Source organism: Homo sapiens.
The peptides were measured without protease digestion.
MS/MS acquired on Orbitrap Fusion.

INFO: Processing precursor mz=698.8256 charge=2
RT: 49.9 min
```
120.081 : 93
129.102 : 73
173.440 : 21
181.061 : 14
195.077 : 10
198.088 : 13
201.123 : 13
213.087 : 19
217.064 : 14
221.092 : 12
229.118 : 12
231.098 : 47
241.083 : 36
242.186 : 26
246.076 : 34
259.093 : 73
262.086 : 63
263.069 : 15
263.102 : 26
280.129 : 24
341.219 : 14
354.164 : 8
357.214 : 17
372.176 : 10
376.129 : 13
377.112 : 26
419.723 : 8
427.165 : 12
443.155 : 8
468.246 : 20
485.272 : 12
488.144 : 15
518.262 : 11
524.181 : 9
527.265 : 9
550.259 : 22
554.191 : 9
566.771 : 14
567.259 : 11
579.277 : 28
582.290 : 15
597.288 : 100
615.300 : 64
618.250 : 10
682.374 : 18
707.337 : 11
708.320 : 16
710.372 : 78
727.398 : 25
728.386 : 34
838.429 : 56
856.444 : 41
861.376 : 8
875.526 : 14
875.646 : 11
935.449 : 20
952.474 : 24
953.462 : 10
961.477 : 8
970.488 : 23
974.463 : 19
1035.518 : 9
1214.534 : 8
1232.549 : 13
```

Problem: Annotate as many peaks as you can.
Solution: 597.29 b5-H2O+; 120.08 immonium F; 710.37 b6-H2O+; 259.09 b2+; 615.30 b5+; 262.09 internal-NM[Oxidation]; 838.43 b7-H2O+; 231.10 a2+; 856.44 b7+; 241.08 b2-H2O+; 728.39 b6+; 263.10 y2-NH3+; 242.19 internal-LK; 952.47 b8-H2O+; 280.13 y2+; 970.49 b8+; 550.26 b9-H2O++; 357.21 internal-LKD; 376.13 internal-NM[Oxidation]N; 201.12 internal-DI-CO; 427.17 y3+; 485.27 internal-KDIQ; 229.12 internal-DI; 953.46 b8-NH3+; 372.18 b3+; 524.18 y4-NH3+; 961.48 y8-CH4SO+; 354.16 b3-H2O+; 1214.53 b10-NH3+; 419.72 b7-H2O++

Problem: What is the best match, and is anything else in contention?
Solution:
1) EELKDIQNM[Oxidation]NF - high